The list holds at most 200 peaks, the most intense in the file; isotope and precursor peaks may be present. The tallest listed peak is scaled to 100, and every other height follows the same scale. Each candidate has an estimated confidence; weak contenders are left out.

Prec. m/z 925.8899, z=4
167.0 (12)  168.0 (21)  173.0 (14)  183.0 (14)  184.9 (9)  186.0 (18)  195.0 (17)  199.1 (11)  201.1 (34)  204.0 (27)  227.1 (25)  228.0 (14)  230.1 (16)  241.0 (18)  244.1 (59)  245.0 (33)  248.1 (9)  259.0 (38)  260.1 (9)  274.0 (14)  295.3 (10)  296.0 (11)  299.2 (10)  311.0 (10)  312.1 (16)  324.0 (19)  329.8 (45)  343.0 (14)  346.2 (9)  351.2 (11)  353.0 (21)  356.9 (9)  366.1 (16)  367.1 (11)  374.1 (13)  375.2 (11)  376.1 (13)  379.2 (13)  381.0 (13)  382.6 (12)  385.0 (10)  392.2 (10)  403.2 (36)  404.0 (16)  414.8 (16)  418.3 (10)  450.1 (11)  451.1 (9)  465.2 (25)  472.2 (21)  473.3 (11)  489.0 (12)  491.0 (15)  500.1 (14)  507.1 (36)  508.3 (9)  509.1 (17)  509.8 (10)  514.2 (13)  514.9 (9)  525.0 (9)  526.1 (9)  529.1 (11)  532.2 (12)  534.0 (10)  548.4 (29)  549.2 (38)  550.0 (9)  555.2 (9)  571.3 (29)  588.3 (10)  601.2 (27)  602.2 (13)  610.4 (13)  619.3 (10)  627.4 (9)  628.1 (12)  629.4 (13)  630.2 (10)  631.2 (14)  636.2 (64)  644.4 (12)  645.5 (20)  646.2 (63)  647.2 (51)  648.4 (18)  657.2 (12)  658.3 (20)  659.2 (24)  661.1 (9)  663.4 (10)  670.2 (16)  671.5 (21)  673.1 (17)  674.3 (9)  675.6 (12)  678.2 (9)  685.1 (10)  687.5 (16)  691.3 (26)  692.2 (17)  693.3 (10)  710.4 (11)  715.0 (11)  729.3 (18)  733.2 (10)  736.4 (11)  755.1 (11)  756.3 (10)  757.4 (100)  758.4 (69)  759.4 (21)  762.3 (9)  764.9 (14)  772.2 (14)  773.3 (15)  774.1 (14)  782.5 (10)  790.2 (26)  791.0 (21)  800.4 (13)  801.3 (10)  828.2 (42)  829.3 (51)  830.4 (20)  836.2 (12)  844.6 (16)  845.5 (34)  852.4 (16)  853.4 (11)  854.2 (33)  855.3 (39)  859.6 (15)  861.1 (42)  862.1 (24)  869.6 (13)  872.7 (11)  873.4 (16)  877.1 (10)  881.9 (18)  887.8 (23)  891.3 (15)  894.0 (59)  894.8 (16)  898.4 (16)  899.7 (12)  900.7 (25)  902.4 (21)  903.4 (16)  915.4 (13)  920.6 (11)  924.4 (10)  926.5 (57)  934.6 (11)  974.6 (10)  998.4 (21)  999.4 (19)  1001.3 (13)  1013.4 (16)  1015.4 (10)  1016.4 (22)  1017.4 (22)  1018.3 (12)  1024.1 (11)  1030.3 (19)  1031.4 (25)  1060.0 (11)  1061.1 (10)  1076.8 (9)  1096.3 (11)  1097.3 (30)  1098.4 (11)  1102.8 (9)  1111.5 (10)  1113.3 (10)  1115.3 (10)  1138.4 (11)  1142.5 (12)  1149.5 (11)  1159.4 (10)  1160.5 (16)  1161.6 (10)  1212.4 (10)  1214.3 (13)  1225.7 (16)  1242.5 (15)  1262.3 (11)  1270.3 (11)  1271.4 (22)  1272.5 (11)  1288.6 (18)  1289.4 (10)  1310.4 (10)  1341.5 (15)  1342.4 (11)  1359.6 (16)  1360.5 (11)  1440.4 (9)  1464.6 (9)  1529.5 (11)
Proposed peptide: (tmt)-LEEGVASDEEAEEAQPGS(ph)GPS(ph)PEPEGSPPAHPQ [fair]; or (tmt)-LEEGVAS(ph)DEEAEEAQPGSGPS(ph)PEPEGSPPAHPQ [speculative]; or (tmt)-LEEGVASDEEAEEAQPGSGPS(ph)PEPEGS(ph)PPAHPQ [speculative]
The doubt is over which residue is modified.
Organism: Homo sapiens; Measured neutral mass: 3699.530 Da
Peak assignments (first sequence): y2 at 244.1; y5 at 549.2; y6 at 646.2; y8 at 790.2; y10 at 1016.4; y12 at 1242.5; y24++ at 1271.4; b2 at 472.2; b3 at 601.2; b4 at 658.3; b4++ at 329.8; b5 at 757.4; b7 at 915.4; b9 at 1159.4; b10 at 1288.6; b11 at 1359.6; y5-NH3 at 532.2; y17-H3PO4++ at 845.5; y18-H3PO4++ or y17++ at 894.0; b3 isotope at 602.2; b10 isotope at 1289.4; b11 isotope at 1360.5

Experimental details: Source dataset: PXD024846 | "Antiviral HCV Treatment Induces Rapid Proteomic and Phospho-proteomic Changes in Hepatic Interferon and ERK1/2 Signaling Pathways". The sample material stems from Homo sapiens. Sample details: material: liver biopsy; clinical group: chronic hepatitis C virus infection; treatment: before and after direct-acting antiviral therapy mixed in TMT plex. What were the spectra measured on? Orbitrap Fusion. MS2 resolution: low (0.5 m/z tolerance).